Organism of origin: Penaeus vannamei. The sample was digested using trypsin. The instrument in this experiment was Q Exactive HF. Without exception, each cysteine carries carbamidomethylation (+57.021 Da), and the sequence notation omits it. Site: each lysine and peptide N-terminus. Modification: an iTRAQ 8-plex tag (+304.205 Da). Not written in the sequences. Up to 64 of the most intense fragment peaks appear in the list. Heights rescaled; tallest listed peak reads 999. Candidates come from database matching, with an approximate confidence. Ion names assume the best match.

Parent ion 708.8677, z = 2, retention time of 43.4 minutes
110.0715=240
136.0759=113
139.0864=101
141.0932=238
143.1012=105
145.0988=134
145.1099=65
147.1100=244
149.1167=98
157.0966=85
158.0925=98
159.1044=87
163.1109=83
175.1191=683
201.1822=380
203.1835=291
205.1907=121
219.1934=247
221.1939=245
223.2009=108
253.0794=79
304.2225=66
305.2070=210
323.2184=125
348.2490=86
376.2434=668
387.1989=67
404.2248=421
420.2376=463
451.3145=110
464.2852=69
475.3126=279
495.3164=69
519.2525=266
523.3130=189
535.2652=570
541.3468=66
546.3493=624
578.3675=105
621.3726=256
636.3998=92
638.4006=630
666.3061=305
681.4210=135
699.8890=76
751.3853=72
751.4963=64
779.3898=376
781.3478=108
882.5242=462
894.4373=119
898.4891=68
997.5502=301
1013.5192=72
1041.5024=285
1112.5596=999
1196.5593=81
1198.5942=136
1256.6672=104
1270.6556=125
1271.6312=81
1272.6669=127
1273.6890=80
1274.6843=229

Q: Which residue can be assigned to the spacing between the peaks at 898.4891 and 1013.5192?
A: Observed difference: 115.0301. Matching residue: aspartate (D). Residue mass: 115.0269.

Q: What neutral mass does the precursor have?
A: Result 1415.721 Da; calc: (m/z − 1.00728) × 2.

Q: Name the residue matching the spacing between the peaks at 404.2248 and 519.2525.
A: The step is 115.0277; aspartate (D) has residue mass 115.0269 and matches it.

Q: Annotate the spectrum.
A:
  175.1191 y1 +R
  404.2248 y3 +TQ
  519.2525 y4 +D
  781.3478 y6 +FD
  894.4373 y7 +I
  1041.5024 y8 +F
  376.2434 b1 +A
  523.3130 b2 +F
  636.3998 b3 +I
  898.4891 b5 +FD
  1013.5192 b6 +D
  158.0925 y1-17
  387.1989 y3-17
  348.2490 a1
  495.3164 a2

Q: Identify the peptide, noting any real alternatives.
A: AFIFDDTQR (prob. 90%)

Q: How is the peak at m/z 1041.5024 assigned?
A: m/z 1041.5024 is identified as y8, representing the last 8 residues (FIFDDTQR), charge 1+.